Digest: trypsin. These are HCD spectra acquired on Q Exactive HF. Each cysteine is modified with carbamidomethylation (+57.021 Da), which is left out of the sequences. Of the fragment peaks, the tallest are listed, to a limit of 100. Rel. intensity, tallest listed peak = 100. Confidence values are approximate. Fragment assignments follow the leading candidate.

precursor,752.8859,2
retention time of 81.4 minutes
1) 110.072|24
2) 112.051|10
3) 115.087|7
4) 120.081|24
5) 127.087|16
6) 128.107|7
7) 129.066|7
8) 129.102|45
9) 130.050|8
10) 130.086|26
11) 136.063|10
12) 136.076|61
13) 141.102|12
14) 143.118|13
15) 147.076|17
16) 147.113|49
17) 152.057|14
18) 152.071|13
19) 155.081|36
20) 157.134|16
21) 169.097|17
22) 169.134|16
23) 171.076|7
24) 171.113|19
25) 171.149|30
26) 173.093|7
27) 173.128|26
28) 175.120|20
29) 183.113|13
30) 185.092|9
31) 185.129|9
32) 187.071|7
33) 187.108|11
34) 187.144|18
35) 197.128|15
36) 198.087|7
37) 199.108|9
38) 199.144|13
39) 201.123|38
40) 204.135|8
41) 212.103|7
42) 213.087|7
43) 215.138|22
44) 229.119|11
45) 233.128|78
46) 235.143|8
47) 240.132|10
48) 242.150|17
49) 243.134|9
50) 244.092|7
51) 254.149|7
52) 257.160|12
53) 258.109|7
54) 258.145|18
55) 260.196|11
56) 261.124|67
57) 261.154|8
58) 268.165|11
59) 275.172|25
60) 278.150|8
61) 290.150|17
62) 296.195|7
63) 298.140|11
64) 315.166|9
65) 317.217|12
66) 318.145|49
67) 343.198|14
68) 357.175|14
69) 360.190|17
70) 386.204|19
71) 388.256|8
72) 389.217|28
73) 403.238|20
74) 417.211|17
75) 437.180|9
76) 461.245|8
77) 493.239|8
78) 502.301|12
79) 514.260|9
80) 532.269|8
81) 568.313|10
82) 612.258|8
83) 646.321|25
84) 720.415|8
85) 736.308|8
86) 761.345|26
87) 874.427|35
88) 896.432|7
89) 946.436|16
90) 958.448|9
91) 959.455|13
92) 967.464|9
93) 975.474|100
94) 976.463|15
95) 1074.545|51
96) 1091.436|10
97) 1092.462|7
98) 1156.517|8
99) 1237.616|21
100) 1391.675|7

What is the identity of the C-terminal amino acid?
K, that is, lysine.

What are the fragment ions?
mz,ion
147.113,y1 +K
275.172,y2 +Q
532.269,y4 +QE
646.321,y5 +N
761.345,y6 +D
874.427,y7 +L
975.474,y8 +T
1074.545,y9 +V
1237.616,y10 +Y
1391.675,y12 +GP
171.113,b2 +IG
268.165,b3 +P
129.102,y1-H2O
130.086,y1-NH3
257.160,y2-H2O
258.145,y2-NH3
386.204,y3-H2O
514.260,y4-H2O
958.448,y8-NH3
143.118,a2
318.145,internal GPY
360.190,internal PYV
417.211,internal GPYV
136.076,Y immonium

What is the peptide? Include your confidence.
IGPYVTLDNQEQK
Match confidence: 99%

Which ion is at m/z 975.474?
m/z 975.474 is assigned as y8, that is, the last 8 residues (TLDNQEQK), charge 1+.